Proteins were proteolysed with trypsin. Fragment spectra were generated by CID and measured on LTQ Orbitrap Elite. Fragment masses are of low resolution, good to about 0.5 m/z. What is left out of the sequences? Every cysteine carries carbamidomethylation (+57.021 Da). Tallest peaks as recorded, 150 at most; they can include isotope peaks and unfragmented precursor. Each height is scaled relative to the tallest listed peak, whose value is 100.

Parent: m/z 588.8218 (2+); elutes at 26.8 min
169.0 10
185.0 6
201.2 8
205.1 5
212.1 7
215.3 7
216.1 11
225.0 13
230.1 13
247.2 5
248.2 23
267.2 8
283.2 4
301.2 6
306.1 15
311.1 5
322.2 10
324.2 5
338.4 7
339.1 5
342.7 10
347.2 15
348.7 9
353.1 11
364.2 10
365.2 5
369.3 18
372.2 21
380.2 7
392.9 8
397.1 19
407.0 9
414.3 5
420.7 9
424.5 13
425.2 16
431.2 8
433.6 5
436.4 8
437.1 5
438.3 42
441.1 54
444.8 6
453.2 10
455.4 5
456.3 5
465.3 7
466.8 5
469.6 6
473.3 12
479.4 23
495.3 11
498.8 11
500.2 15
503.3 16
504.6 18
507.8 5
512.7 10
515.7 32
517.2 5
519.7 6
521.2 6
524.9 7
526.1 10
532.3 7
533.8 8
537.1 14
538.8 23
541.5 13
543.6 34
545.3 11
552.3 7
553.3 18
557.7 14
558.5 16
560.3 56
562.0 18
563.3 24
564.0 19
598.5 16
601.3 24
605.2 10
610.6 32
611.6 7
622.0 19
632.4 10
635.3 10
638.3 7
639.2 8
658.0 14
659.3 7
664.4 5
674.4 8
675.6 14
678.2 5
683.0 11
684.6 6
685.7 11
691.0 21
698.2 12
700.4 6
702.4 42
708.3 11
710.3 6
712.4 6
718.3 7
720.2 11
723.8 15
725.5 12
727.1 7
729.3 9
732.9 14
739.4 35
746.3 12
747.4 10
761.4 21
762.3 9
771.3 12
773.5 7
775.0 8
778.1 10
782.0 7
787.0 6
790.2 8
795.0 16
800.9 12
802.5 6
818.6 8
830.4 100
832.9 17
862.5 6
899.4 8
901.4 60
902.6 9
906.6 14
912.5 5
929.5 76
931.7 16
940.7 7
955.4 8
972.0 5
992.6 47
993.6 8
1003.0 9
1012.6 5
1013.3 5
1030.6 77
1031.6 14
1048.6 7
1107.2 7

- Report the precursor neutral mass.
  Take the m/z, subtract 1.00728, multiply what remains by 2, and you get 1175.629 Da.

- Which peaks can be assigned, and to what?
  y2 248.2; y3 347.2; y6 739.4; y9 992.6; b1 185.0; b4 438.3; b5 601.3; b6 702.4; b7 830.4; b8 929.5; b9 1030.6; b9^2 515.7; y2-18 230.1; b3-17 322.2; b8-17 912.5; b9-18 1012.6; a3 311.1; a6 674.4; y9 isotope 993.6; b9 isotope 1031.6

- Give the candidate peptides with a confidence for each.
  [Formyl]-RPGVYTQVTK (very likely, 85%)